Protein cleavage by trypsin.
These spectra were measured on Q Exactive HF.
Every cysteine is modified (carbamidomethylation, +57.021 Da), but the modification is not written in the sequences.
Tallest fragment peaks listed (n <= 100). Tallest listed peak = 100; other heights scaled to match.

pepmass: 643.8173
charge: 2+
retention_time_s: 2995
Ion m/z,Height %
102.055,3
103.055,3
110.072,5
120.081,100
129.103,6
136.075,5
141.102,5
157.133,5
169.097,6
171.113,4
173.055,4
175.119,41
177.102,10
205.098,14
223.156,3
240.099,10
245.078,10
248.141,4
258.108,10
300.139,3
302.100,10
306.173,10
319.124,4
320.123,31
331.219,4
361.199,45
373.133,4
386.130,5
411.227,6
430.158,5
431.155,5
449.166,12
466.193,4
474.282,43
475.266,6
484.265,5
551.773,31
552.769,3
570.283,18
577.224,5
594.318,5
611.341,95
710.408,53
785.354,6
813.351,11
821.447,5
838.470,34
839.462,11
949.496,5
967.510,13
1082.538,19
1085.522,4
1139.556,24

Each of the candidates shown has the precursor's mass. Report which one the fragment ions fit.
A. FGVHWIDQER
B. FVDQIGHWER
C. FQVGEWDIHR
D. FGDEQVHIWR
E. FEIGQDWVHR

D

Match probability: 99%
Fragment assignments: y1 at 175.119, y2 at 361.199, y3 at 474.282, y4 at 611.341, y5 at 710.408, y6 at 838.470, y7 at 967.510, y7++ at 484.265, y8 at 1082.538, y9 at 1139.556, y9++ at 570.283, b2 at 205.098, b3 at 320.123, b4 at 449.166, b5 at 577.224, b7 at 813.351, y4-NH3 at 594.318, y6-NH3 at 821.447, y6-NH3++ at 411.227, y7-H2O at 949.496, b4-H2O at 431.155, a2 at 177.102, a7 at 785.354, GD internal at 173.055, EQ-H2O internal at 240.099, DE internal at 245.078, EQ internal at 258.108, GDE internal at 302.100, DEQ internal at 373.133, GDEQ internal at 430.158, imm E at 102.055, imm H at 110.072, imm F at 120.081